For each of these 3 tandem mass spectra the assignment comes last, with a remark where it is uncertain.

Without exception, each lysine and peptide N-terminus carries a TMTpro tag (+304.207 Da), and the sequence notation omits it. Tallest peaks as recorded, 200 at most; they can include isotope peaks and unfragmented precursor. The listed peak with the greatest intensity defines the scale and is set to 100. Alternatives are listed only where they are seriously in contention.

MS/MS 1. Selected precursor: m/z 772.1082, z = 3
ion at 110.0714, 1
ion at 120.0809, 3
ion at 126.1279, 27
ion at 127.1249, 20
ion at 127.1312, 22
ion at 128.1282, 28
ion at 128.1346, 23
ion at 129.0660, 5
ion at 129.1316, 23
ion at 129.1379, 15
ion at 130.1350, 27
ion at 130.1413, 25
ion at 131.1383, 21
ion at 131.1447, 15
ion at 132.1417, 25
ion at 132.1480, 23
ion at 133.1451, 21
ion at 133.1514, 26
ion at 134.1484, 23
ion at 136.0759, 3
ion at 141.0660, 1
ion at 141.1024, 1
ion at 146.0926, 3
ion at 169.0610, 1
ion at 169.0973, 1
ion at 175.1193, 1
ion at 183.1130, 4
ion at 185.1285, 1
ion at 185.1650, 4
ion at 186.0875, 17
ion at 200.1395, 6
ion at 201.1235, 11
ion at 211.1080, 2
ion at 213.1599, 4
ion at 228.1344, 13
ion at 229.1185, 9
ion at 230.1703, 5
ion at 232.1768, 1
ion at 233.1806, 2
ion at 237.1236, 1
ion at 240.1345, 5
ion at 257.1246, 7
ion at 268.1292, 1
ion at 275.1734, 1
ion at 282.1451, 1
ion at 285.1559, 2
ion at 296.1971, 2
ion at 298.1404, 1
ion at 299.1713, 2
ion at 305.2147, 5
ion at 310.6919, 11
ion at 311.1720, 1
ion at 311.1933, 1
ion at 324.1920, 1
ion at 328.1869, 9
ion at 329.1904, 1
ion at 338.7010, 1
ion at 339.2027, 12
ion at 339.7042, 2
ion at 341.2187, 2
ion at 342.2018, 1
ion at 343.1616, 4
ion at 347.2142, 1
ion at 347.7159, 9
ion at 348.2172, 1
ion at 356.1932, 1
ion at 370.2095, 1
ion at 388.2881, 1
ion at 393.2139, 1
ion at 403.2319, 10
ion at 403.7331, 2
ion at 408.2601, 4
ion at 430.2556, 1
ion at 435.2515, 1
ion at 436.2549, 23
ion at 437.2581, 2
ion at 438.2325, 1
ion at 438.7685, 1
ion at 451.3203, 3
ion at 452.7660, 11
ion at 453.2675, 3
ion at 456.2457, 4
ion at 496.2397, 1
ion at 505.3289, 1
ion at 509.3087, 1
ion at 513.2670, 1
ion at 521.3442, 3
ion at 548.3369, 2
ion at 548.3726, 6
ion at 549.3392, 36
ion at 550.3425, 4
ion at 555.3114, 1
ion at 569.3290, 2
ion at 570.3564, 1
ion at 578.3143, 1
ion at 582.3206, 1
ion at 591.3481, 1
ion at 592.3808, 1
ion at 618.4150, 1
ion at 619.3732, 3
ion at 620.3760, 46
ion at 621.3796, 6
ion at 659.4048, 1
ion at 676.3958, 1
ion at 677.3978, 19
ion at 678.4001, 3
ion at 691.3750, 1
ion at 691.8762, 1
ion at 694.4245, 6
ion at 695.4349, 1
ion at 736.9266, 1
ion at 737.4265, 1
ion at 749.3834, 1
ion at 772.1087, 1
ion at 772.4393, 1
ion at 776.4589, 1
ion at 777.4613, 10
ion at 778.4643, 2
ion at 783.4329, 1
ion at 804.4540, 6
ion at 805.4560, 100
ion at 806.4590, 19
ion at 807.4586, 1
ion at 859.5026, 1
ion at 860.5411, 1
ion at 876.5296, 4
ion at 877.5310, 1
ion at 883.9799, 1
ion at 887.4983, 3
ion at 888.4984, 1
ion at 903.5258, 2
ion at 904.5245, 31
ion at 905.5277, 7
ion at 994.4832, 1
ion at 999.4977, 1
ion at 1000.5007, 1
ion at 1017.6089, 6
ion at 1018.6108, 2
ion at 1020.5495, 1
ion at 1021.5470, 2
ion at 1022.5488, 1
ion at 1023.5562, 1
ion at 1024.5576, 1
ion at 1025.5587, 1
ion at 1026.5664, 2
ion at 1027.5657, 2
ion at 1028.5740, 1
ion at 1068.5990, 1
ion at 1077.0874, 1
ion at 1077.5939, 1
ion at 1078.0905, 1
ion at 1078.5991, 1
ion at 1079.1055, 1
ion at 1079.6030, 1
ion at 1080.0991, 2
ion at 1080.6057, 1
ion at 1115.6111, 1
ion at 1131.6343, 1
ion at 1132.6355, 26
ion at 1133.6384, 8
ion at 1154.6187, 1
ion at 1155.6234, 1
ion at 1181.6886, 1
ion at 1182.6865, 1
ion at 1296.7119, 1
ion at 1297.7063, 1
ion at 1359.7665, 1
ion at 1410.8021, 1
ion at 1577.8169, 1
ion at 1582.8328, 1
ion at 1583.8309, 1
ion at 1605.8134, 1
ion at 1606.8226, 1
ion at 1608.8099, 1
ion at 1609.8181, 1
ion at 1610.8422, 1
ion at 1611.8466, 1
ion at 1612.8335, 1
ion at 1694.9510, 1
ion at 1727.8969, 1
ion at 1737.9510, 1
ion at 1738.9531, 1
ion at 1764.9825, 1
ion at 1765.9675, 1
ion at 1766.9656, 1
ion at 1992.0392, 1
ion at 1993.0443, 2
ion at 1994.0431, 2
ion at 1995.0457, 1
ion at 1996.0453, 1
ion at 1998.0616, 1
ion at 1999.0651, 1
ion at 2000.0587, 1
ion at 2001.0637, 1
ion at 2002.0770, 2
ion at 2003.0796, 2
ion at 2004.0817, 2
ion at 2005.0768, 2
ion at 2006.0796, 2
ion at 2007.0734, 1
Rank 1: no peptide assigned
Precursor neutral mass: 2313.303 Da

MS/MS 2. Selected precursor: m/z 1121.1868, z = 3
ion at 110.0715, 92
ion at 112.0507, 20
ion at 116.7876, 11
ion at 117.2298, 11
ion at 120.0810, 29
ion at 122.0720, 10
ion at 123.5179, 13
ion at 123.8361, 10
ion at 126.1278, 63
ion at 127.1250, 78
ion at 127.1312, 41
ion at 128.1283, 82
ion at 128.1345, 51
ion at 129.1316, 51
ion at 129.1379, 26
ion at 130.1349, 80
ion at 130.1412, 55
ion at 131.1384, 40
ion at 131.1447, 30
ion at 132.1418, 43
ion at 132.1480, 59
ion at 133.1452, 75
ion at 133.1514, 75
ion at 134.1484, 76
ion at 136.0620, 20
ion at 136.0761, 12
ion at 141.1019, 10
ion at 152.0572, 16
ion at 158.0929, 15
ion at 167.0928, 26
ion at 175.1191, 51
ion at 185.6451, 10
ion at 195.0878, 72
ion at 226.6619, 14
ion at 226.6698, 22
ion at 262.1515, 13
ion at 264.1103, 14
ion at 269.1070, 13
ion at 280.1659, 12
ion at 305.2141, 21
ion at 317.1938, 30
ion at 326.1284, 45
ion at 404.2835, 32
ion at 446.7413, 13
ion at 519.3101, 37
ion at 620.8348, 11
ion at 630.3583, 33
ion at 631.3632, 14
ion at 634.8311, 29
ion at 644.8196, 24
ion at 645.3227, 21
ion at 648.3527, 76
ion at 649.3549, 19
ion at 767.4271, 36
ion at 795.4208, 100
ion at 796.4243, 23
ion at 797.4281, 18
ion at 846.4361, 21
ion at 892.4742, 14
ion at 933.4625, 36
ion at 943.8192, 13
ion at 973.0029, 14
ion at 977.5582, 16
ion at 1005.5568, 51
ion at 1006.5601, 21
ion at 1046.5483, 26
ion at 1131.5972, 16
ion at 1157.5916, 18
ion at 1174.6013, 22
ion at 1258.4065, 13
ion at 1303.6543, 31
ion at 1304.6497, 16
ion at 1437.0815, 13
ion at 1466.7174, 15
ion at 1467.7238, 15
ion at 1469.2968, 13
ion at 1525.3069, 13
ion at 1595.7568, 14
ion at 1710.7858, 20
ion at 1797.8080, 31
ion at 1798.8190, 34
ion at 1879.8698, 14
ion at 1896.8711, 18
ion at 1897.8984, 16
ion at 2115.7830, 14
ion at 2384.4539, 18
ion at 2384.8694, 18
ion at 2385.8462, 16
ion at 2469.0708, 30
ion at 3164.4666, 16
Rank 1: unassigned
Precursor neutral mass: 3360.539 Da

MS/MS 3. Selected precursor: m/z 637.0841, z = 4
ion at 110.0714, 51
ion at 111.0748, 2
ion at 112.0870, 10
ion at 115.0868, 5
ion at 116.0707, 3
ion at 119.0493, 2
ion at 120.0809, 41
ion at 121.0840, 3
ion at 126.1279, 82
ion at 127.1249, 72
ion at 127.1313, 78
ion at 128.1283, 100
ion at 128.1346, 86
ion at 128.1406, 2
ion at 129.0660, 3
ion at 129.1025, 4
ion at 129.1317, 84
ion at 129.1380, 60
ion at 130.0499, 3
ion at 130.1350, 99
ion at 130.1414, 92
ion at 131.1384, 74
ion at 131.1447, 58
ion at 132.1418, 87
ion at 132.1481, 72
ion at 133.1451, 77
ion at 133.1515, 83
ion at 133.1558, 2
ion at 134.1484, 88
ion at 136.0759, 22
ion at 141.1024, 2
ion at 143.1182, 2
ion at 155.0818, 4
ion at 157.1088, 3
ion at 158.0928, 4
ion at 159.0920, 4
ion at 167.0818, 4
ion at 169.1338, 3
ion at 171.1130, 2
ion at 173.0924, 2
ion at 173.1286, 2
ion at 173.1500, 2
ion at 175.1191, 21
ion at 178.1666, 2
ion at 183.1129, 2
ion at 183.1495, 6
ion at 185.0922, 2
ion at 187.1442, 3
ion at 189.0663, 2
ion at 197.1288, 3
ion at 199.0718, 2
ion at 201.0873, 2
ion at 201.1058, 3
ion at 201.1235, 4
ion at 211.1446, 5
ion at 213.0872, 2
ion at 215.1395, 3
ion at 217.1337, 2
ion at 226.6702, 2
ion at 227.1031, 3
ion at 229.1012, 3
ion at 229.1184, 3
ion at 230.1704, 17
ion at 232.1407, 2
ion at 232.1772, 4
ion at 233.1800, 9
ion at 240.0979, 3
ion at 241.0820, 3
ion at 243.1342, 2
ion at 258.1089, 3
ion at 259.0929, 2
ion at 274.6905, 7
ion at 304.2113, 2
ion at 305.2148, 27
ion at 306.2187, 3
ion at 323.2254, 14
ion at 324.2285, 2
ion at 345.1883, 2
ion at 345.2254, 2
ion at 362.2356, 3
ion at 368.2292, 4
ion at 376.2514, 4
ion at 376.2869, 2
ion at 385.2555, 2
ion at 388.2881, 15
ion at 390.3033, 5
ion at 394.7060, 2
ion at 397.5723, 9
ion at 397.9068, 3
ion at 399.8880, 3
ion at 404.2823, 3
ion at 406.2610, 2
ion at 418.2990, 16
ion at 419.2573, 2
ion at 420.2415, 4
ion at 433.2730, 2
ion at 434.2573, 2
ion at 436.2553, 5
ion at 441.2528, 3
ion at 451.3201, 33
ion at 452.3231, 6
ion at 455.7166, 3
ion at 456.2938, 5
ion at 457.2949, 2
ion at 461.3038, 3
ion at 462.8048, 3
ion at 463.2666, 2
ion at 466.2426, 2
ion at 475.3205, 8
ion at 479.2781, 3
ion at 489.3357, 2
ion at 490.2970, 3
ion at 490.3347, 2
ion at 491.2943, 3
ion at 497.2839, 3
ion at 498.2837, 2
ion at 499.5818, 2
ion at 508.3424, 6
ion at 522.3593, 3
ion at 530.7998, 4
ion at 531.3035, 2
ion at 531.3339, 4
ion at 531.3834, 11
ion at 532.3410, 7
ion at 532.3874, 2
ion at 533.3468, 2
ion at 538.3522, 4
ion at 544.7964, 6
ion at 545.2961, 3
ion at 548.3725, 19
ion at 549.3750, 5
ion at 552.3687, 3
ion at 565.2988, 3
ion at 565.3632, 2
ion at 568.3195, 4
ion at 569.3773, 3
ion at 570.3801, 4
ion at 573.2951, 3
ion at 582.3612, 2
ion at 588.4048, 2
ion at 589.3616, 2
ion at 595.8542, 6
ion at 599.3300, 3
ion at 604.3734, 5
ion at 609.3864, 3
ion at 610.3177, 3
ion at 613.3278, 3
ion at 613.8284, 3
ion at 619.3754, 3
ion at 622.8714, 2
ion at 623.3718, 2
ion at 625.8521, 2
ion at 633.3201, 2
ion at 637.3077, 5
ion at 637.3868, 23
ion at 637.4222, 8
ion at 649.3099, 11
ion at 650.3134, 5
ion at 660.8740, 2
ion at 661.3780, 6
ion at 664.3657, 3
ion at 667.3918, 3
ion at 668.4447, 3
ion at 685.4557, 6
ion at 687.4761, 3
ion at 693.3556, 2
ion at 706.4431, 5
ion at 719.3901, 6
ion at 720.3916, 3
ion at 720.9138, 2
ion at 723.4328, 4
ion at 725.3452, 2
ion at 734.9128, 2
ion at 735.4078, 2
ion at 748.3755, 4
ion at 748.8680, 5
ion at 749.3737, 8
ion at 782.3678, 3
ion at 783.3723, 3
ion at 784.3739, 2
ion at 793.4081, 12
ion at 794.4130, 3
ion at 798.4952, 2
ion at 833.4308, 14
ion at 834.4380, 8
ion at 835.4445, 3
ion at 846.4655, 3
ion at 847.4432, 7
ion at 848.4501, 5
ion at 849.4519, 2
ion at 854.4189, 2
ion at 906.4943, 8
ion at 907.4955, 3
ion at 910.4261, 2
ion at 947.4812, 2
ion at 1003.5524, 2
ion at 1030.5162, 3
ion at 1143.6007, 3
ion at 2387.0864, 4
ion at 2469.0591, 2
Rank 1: no confident match
Precursor neutral mass: 2544.307 Da

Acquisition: The analysed material came from Homo sapiens. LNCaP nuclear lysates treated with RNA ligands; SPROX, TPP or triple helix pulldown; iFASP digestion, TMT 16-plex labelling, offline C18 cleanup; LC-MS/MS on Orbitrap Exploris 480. Conditions of this sample: strain: LNCaP; material: nuclear lysate. Digestion was done with trypsin. Recorded with HCD fragmentation (instrument: Orbitrap Exploris 480).